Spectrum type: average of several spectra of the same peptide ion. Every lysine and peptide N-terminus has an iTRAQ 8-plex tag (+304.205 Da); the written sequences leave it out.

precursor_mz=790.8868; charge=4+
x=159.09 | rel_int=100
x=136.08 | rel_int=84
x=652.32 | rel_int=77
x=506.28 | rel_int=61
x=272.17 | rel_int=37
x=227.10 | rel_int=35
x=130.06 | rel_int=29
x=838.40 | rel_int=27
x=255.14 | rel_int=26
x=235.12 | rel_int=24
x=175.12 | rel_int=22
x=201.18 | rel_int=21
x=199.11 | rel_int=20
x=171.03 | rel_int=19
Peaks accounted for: y1 +R 175.12, y2 +P 272.17, y4 +PH 506.28, b3 +TMD 652.32, b4 +W 838.40, y2-NH3 255.14, internal PE-CO 199.11, internal PE 227.10, internal PH 235.12, immonium Y 136.08, immonium W 159.09
Candidates, best first:
1) TMDWYTQNPEWWGDVSGALLPHPR, probability 60%

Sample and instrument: The sample comes from Arabidopsis thaliana. MS/MS fragmentation: HCD.